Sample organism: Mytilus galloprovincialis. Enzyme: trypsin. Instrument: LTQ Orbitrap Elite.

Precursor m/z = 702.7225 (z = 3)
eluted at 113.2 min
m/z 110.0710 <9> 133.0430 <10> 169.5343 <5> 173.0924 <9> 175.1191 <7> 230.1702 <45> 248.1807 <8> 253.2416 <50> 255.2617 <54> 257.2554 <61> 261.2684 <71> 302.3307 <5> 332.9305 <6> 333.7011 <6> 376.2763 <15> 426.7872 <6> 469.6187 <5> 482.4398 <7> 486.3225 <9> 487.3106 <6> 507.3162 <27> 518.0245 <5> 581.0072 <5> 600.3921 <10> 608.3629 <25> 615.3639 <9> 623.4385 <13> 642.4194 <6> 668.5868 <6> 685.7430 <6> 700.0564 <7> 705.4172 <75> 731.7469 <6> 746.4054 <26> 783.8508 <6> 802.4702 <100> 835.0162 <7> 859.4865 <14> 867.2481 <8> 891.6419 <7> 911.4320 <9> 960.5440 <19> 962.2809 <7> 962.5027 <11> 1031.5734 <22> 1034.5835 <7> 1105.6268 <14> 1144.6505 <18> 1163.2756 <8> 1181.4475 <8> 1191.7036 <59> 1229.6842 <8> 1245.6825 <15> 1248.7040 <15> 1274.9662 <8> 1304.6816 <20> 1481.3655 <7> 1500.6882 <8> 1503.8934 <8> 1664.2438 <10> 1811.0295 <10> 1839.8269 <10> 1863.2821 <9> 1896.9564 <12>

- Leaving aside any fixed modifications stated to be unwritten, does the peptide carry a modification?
  Yes. On the peptide: a TMT 6/10/11-plex tag on K3, carbamidomethylation on C9 and a TMT 6/10/11-plex tag on K14.

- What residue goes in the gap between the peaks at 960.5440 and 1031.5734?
  That is a gap of 71.0294, so it matches alanine (A) (residue mass 71.0371).

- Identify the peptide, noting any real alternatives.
  MQK[TMT6plex]EITALC[Carbamidomethyl]PPTMK[TMT6plex] (prob. 99%)

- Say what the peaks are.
  immonium C(cam)	133.0430
cleaved tag	230.1702
y1	376.2763
y2	507.3162
internal K[TMT6plex]EI	600.3921
y3	608.3629
internal QK[TMT6plex]E	615.3639
y4	705.4172
b4	746.4054
y5	802.4702
b5	859.4865
b6	960.5440
y6	962.5027
b7	1031.5734
b8	1144.6505
b9	1304.6816

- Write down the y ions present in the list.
  y1, y2, y3, y4, y5 and y6.